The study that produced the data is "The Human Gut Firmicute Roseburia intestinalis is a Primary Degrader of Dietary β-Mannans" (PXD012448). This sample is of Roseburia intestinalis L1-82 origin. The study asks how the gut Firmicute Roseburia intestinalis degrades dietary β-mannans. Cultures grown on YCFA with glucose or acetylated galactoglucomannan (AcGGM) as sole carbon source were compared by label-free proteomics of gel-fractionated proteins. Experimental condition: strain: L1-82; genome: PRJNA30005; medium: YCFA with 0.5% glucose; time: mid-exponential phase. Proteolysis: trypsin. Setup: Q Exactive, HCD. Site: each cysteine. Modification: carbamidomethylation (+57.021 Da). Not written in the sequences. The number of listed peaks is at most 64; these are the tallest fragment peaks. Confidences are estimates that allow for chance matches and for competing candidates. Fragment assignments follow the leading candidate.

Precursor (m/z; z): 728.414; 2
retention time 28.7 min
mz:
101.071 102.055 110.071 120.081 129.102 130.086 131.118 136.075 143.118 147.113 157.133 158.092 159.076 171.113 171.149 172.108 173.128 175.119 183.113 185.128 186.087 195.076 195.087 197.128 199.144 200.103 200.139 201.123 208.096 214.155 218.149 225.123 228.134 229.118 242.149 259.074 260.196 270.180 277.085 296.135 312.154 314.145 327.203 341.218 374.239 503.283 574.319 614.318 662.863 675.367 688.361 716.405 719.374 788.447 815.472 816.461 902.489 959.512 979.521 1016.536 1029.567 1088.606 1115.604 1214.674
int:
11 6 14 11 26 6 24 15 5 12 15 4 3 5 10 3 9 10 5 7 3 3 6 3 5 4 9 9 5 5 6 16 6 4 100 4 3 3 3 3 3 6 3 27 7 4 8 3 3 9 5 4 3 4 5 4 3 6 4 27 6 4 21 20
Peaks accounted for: [(147.113, "y1"), (260.196, "y2"), (374.239, "y3"), (503.283, "y4"), (574.319, "y5"), (675.367, "y6"), (788.447, "y7"), (902.489, "y8"), (959.512, "y9"), (1016.536, "y10"), (1115.604, "y11"), (1214.674, "y12"), (242.149, "b2"), (341.218, "b3"), (129.102, "y1-H2O"), (130.086, "y1-NH3"), (662.863, "y13-H2O^2"), (225.123, "b2-NH3"), (214.155, "a2"), (171.149, "internal VV-CO"), (199.144, "internal VV"), (200.139, "internal QV-CO"), (228.134, "internal QV"), (327.203, "internal QVV"), (101.071, "immonium Q"), (102.055, "immonium E")]
Proposed peptide: IQVVGGNLTAENIK (prob. 99%)
Modified residues: none
Formula: C63H110N18O21
Calculated mass: 1454.8093 Da
Intensity explained: 61%
From protein: 4Fe-4S binding domain protein (asrC, C7G5M2)
Species: Roseburia intestinalis